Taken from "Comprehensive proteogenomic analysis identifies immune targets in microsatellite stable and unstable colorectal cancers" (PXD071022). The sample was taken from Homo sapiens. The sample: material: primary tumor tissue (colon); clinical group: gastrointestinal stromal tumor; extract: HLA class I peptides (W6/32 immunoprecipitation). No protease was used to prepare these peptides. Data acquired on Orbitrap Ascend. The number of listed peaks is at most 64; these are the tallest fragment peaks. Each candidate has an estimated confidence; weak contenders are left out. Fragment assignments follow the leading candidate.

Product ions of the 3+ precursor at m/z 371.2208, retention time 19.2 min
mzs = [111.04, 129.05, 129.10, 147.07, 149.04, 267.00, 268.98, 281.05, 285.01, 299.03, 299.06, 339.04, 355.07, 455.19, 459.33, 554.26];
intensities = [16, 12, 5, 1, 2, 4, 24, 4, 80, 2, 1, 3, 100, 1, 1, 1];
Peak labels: y1-H2O 129.10; b4 455.19; y4 459.33; b5 554.26
Possible identities:
  HTSEVVAIKK: probable
Molecular formula: C49H86N14O15
Monoisotopic mass: 1110.6397 Da
Precursor error: +0.8 ppm
Bond coverage: 3 of 9
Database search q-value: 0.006
Protein match: Serine/threonine-protein kinase TAO3 (TAOK3, Q9H2K8)
Residues: 45-54
Observed mass: 1110.641 Da
Order taken from the database: H1-E4, A7-K10